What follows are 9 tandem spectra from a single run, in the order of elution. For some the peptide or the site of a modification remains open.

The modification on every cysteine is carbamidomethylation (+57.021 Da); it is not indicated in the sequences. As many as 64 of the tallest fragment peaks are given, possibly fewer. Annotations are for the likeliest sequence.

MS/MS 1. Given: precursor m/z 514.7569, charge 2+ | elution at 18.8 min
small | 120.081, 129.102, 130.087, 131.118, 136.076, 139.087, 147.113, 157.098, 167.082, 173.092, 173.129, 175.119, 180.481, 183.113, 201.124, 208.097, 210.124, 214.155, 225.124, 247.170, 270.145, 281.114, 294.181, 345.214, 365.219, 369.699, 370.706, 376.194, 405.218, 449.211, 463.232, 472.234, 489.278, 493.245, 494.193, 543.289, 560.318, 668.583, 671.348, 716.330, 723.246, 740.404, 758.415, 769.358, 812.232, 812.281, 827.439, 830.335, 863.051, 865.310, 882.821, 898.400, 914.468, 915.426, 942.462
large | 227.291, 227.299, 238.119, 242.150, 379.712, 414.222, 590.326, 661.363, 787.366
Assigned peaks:
- y7, 787.37
- b2, 242.15
- y8-H2O++, 449.21
- y8-NH3, 898.40
- y6, 716.33
- y8, 915.43
- b2-NH3, 225.12
- y1, 147.11
- y1-H2O, 129.10
- y2, 294.18
- y7-H2O, 769.36
- imm(F), 120.08
- y1-NH3, 130.09
- y3, 365.22
- a2, 214.16
Peptide: IQASTM(+31.99)AFK
Conf.: fairly high, 85%
Other contenders: none close
Mods: dioxidation on M6
Calculated monoisotopic mass: 1027.5008 Da
Order not shown by the fragments: S4-M6

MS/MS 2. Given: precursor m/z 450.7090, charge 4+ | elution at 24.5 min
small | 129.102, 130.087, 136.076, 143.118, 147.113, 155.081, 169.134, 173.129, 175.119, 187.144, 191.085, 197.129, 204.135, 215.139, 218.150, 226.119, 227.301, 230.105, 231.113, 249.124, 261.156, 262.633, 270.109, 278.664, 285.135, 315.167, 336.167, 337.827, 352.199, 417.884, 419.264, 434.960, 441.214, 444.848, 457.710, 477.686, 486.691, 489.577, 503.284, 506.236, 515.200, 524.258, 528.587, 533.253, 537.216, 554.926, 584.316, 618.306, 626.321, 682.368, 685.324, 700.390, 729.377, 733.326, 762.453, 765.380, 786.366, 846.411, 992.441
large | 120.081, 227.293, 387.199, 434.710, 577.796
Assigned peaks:
- parent-CH4SO++++, 434.71
- y3, 387.20
- imm(F), 120.08
- parent-CH4SO++++ M+1, 434.96
- y5++, 336.17
- y12+++, 489.58
- y8++, 506.24
- y4++, 262.63
- y8+++, 337.83
- y1, 175.12
- y4, 524.26
- b3-CH4SO, 270.11
- y7++, 457.71
- b2-CH4SO, 155.08
- a2, 191.09
Peptide: M(+15.99)ADIRDAPQDFHPDR
Conf.: fairly high, 95%
Other contenders: none close
Mods: oxidation on M1
Calculated monoisotopic mass: 1798.8057 Da
Order not shown by the fragments: M1-D3, I4-A7, Q9-D10, P13-D14

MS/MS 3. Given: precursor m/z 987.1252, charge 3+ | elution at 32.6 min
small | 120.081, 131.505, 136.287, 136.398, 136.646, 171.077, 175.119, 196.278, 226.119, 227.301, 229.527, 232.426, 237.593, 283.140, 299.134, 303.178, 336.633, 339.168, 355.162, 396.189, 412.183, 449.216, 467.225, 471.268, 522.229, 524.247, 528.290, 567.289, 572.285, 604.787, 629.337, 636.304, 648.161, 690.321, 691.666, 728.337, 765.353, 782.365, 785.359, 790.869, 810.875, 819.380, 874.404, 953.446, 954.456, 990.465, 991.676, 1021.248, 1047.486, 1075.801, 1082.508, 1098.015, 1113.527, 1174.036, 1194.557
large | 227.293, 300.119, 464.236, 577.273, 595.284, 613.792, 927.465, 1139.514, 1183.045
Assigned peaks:
- y10, 927.47
- b8, 595.28
- y13++, 613.79
- y10++, 464.24
- y25++, 1183.05
- b8-H2O, 577.27
- internal GEP(+15.99), 300.12
- y17++, 790.87
- y18++, 819.38
- b6, 467.23
- b7, 524.25
- b14, 1194.56
- y6, 528.29
- y7, 629.34
- b12, 990.47
- b5, 396.19
- internal PAGE, 355.16
- b9-H2O, 690.32
- y3, 303.18
- b13, 1047.49
- internal P(+15.99)GQ, 299.13
- b10, 765.35
- y5, 471.27
- y25-H2O++, 1174.04
- internal P(+15.99)G, 171.08
- y12, 1113.53
- y1, 175.12
- y19-H2O++, 874.40
- y23++, 1098.02
- y13-H2O++, 604.79
- internal GPQ, 283.14
- imm(F), 120.08
- internal PQ, 226.12
- a8, 567.29
- y18-NH3++, 810.88
- b6-H2O, 449.22
- internal PP(+15.99)GA, 339.17
Peptide: GPP(+15.99)GAAGAP(+15.99)GPQGFQGPAGEP(+15.99)GEP(+15.99)GQTGPAGAR
Conf.: low, 55%
Other contenders: GP(+15.99)PGAAGAP(+15.99)GPQGFQGPAGEP(+15.99)GEP(+15.99)GQTGPAGAR, very low, 20%

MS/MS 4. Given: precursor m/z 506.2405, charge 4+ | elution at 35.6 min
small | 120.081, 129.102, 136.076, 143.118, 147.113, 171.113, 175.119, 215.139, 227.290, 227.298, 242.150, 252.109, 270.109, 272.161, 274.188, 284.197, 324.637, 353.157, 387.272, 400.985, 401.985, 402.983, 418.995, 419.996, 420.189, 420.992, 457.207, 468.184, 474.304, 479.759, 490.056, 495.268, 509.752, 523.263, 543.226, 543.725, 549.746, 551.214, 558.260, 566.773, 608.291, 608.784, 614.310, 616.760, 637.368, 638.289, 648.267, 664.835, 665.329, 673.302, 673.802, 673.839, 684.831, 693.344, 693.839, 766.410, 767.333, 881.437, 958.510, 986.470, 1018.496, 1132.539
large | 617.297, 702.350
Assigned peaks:
- imm(F), 120.08
- b11++, 614.31
- y5, 648.27
- y5++, 324.64
- y4, 551.21
- y1, 147.11
- b2, 242.15
- y1-H2O, 129.10
- b8, 958.51
- b8++, 479.76
Peptide: IQLEHHISPGDFPDCQ(+0.98)K
Conf.: medium, 80%
Other contenders: none close

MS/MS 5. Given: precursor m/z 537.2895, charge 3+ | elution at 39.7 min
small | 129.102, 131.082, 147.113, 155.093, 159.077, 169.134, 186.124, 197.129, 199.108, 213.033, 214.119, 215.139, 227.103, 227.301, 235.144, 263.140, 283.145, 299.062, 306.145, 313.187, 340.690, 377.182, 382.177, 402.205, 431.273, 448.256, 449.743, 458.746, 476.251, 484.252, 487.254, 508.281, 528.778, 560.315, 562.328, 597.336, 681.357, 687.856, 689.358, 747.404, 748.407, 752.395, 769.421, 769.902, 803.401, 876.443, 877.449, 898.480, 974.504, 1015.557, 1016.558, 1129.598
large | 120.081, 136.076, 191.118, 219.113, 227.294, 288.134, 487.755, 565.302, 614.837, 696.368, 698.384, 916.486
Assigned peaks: no assignments
Peptide: not identified

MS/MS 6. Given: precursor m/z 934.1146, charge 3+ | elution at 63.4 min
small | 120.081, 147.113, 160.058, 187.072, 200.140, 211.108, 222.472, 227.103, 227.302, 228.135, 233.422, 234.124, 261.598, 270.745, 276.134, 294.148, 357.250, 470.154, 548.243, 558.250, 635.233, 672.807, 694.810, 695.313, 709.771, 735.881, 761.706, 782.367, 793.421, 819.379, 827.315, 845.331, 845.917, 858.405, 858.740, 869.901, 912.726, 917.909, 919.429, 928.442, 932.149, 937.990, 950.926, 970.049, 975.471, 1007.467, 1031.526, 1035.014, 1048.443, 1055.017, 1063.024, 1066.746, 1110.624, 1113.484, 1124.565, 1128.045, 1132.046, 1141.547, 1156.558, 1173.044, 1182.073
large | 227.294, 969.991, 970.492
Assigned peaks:
- y16++, 970.49
- b2, 228.14
- imm(F), 120.08
- y3, 357.25
- y20++, 1156.56
- parent-NH3+++, 928.44
- y18-NH3++, 1055.02
- a2, 200.14
- y1, 147.11
- y19++, 1128.05
- y17++, 1035.01
- y9, 1110.62
- b2-NH3, 211.11
- y20-CH4SO++, 1124.57
Peptide: LNFNGEGEPEELM(+15.99)VDN(+0.98)WRPAQPLK
Conf.: low, 40%
Other contenders: LNFNGEGEPEELM(+15.99)VDNWRPAQ(+0.98)PLK, very low, 20%; LNFN(+0.98)GEGEPEELM(+15.99)VDNWRPAQPLK, very low, 5%

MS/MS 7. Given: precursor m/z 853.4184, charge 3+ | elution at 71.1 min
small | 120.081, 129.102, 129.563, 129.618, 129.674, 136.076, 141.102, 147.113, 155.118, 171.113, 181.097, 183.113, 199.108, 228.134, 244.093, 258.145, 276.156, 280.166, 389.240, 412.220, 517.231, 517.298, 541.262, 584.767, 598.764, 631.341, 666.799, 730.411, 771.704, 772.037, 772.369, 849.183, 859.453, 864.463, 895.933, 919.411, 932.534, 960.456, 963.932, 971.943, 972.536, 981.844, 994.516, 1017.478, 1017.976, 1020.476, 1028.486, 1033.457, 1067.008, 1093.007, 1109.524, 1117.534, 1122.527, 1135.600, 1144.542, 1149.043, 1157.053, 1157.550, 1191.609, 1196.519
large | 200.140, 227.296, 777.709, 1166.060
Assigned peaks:
- a2, 200.14
- y19++, 1166.06
- y19+++, 777.71
- y8, 972.54
- imm(Y), 136.08
- b2, 228.13
- y7, 859.45
- y19-NH3++, 1157.55
- y17++, 1067.01
- y18++, 1117.53
- y9, 1135.60
- internal PT, 199.11
- y6, 730.41
- y5, 631.34
- y1, 147.11
- internal PT-CO, 171.11
- y19-H2O++, 1157.05
- y3, 389.24
- y2, 276.16
- internal PT-H2O, 181.10
- y2-H2O, 258.15
- y15++, 960.46
- y1-H2O, 129.10
- internal PTVN, 412.22
- y4, 517.30
- internal EN, 244.09
Peptide: NIPTVNENLENYYLEVNQLEK + a sodium ion in place of a proton (+21.982 Da) (site open)
Conf.: fairly high, 90%
Other contenders: none close

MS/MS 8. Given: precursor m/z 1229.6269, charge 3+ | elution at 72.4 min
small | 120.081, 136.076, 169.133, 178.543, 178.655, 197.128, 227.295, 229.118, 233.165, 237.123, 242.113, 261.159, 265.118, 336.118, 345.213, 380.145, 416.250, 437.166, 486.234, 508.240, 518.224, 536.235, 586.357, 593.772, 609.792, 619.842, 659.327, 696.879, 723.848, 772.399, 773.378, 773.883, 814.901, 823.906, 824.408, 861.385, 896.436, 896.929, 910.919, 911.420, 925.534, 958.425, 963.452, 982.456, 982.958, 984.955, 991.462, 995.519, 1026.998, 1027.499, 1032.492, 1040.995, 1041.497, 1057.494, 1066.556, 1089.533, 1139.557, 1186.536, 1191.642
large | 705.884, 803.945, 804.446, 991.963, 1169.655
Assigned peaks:
- y14++, 705.88
- y16++ M+1, 804.45
- b17++ M+1, 991.96
- y11, 1169.66
- y16++, 803.95
- internal VP-CO, 169.13
- b18++ M+1, 1041.50
- b17++, 991.46
- y9, 925.53
- y3, 345.21
- b12++, 723.85
- internal PGS, 242.11
- b18++, 1041.00
- internal VP, 197.13
- y4, 416.25
- b14++ M+1, 824.41
- b14-H2O++, 814.90
- a2, 233.17
- b14++, 823.91
- b15-NH3++, 896.93
- b9, 1089.53
- b6, 772.40
- b13++ M+1, 773.88
- b10++, 609.79
- b17-H2O++ M+1, 982.96
- b13++, 773.38
- imm(Y), 136.08
- internal TYDG, 437.17
- internal PGSPF, 486.23
- b11++, 659.33
- internal TY-CO, 237.12
- y14-H2O++, 696.88
- imm(F), 120.08
- internal TYD, 380.15
- y12-H2O++, 619.84
- y6, 586.36
- internal EV, 229.12
- b2, 261.16
- internal TY, 265.12
- internal YDG, 336.12
- b15-H2O++, 896.44
- b17-H2O++, 982.46
Peptide: FLPREEGPYEVEVTYDGVPVPGSPFPLEAVAPTK
Conf.: fairly high, 90%
Other contenders: none close
Mods: none
Calculated monoisotopic mass: 3685.8556 Da
Order not shown by the fragments: F1-L2, P3-E6, G7-Y9, Y15-G17, P19-V20, P21-S23, P24-F25, P26-E28, A29-V30, P32-K34

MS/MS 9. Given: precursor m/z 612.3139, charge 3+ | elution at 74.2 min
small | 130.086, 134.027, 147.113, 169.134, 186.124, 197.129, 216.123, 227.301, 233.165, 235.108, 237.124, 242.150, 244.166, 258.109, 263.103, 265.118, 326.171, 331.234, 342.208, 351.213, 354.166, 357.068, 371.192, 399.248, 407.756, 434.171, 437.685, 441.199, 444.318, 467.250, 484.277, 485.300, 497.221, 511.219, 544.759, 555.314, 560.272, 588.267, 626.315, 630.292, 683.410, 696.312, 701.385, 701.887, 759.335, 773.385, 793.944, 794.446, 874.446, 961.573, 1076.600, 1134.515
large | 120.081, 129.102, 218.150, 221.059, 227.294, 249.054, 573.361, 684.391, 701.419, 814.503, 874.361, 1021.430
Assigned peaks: no assignments
Peptide: unidentified

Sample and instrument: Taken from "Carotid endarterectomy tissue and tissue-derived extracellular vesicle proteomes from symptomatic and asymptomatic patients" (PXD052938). Species sampled: Homo sapiens. Enzymatic digestion was performed using trypsin. Setup: Orbitrap Exploris 480, HCD.